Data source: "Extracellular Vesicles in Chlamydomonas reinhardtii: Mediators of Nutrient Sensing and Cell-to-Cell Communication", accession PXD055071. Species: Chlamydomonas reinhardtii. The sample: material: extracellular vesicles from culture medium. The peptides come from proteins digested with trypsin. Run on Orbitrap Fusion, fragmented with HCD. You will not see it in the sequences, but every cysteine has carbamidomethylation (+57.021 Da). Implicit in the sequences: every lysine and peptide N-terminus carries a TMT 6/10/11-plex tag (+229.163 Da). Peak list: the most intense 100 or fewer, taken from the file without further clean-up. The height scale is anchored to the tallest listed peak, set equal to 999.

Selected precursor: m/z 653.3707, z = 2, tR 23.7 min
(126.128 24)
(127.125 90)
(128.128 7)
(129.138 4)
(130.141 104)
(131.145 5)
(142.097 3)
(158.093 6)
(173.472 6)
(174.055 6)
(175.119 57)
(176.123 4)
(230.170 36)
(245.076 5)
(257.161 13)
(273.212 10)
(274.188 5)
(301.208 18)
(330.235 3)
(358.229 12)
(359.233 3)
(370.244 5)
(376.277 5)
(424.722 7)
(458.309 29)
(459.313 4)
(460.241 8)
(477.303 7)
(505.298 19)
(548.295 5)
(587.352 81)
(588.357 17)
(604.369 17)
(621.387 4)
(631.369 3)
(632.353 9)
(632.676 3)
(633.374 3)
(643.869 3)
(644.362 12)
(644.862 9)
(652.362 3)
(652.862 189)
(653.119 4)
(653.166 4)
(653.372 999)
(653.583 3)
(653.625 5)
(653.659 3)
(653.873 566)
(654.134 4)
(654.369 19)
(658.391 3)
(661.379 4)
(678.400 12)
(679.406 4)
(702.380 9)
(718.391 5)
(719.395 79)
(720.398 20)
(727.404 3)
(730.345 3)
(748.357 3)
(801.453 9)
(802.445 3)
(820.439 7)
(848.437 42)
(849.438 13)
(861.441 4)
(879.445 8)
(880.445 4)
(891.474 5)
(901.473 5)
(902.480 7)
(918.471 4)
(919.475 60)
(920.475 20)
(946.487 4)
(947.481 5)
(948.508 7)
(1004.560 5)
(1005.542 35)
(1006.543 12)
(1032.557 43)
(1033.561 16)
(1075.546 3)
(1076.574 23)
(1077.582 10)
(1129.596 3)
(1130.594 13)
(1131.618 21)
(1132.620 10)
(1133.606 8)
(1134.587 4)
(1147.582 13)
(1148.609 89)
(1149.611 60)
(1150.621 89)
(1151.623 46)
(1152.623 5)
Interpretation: AGFVDEALVR
Conf.: 0.99
PTMs: only the fixed ones
Molecular formula: C56[13C]4H97N14[15N]O17
Precursor mass error: -1.8 ppm
Bonds covered: 9 of 9
Taxon: Chlamydomonas reinhardtii
Order not shown by the fragments: none
Ions assigned: 175.12: y1 +R, 274.19: y2 +V, 458.31: y4 +AL, 587.35: y5 +E, 702.38: y6 +D, 801.45: y7 +V, 948.51: y8 +F, 1005.54: y9 +G, 301.21: b1 +A, 358.23: b2 +G, 505.30: b3 +F, 604.37: b4 +V, 719.40: b5 +D, 848.44: b6 +E, 919.48: b7 +A, 1032.56: b8 +L, 1131.62: b9 +V, 158.09: y1-NH3, 257.16: y2-NH3, 370.24: y3-NH3, 273.21: a1, 330.24: a2, 477.30: a3, 820.44: a6, 891.47: a7, 1004.56: a8, 644.36: precursor-H2O^2+, 653.37: precursor^2+, 245.08: internal DE, 230.17: whole tag, 126.13: tag reporter, 127.13: tag reporter, 128.13: tag reporter, 129.14: tag reporter, 130.14: tag reporter, 131.15: tag reporter, 176.12: y1 iso1, 359.23: b2 iso1, 459.31: y4 iso1, 588.36: y5 iso1, 644.86: precursor-H2O^2+ iso1, 720.40: b5 iso1, 849.44: b6 iso1, 920.48: b7 iso1, 1006.54: y9 iso1, 1033.56: b8 iso1, 1132.62: b9 iso1